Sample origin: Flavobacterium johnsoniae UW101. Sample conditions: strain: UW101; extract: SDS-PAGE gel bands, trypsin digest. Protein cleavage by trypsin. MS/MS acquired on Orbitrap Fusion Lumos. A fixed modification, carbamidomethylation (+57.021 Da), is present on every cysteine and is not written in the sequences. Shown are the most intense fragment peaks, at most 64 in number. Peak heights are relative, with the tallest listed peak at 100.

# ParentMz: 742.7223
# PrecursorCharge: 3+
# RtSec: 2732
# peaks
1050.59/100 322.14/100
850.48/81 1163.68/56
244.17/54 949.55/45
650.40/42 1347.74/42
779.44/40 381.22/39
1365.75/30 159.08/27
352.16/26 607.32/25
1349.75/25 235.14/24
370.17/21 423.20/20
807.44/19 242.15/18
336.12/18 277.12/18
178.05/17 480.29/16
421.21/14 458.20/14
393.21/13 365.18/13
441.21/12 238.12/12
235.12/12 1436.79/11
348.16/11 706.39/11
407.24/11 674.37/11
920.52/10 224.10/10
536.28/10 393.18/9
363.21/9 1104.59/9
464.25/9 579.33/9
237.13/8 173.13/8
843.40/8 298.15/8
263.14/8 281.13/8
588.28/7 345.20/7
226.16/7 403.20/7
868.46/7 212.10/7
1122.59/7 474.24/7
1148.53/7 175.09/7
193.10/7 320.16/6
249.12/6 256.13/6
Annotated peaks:
m/z 244.17: y2 +PK
m/z 381.22: y3 +H
m/z 480.29: y4 +V
m/z 650.40: y6 +GI
m/z 779.44: y7 +E
m/z 850.48: y8 +A
m/z 949.55: y9 +V
m/z 1050.59: y10 +T
m/z 1163.68: y11 +L
m/z 1365.75: y12 +W[+15.9949]
m/z 1436.79: y13 +A
m/z 159.08: b2 +TG
m/z 322.14: b3 +Y
m/z 421.21: b4 +V
m/z 226.16: y2-18
m/z 363.21: y3-18
m/z 1347.74: y12-18
m/z 674.37: y12-18^2+
m/z 403.20: b4-18
m/z 474.24: b5-18
m/z 588.28: b7-18
m/z 843.40: b10-18
m/z 393.21: a4
m/z 212.10: int. GGP
m/z 235.12: int. HP
m/z 235.14: int. YV-28
m/z 237.13: int. VH
m/z 238.12: int. PSA-18
m/z 256.13: int. PSA
m/z 263.14: int. YV
m/z 320.16: int. GYV
m/z 407.24: int. GIVH
m/z 458.20: int. PSAW[+15.9949]
Best candidate: TGYVAGGPSAW[+15.9949]LTVAEGIVHPK, 75%; else another sequence or form, 25%
Precursor neutral mass: 2225.145 Da